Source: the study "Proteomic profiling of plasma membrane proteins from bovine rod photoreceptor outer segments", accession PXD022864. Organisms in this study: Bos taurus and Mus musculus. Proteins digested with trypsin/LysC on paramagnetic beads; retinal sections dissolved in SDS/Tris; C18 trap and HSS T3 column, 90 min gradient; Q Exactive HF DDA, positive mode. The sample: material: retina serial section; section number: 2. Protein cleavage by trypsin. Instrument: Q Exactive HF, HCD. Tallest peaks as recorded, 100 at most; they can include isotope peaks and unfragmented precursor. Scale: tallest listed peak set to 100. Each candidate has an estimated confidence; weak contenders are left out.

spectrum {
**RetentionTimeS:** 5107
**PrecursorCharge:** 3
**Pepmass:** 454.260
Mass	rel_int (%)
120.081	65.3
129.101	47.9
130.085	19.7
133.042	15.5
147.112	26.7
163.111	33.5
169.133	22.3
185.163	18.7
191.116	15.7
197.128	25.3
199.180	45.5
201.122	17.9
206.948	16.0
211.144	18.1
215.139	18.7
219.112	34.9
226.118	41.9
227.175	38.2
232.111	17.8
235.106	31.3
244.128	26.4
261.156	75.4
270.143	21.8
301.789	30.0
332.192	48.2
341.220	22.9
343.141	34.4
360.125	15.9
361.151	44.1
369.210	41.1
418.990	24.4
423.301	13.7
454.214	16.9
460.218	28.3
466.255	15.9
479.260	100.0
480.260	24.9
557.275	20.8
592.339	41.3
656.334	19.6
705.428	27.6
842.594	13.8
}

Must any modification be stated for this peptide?
Yes, it is modified: carbamidomethylation on C3.

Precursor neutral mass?
1359.758 Da, the result of (m/z minus 1.00728) times 3.

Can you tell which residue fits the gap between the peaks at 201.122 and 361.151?
Delta = 160.029; match: cysteine (C) with carbamidomethylation (residue mass 160.031).

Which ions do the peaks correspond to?
147.112 is y1, 261.156 is y2, 332.192 is y3, 479.260 is y4, 592.339 is y5, 705.428 is y6, 201.122 is b2, 361.151 is b3, 460.218 is b4, 557.275 is b5, 656.334 is b6, 129.101 is y1-H2O, 130.085 is y1-NH3, 244.128 is y2-NH3, 343.141 is b3-H2O, 169.133 is int(VP-CO), 191.116 is int(FA-CO), 197.128 is int(VP), 199.180 is int(LI-CO), 219.112 is int(FA), 227.175 is int(LI), 120.081 is imm(F), 133.042 is imm(C(cam)), 480.260 is y4 M+1

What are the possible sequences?
LSC[+57.0215]VPVLIFANK (near certain)

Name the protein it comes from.
ADP-ribosylation factor-like protein 3 (ARL3, Q2TBW6, Bos taurus), residues 116 to 127 (other genes whose proteins hold it: 1).

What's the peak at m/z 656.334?
m/z 656.334 is identified as b6, representing the first 6 residues (LSCVPV), charge 1+.

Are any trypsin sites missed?
None.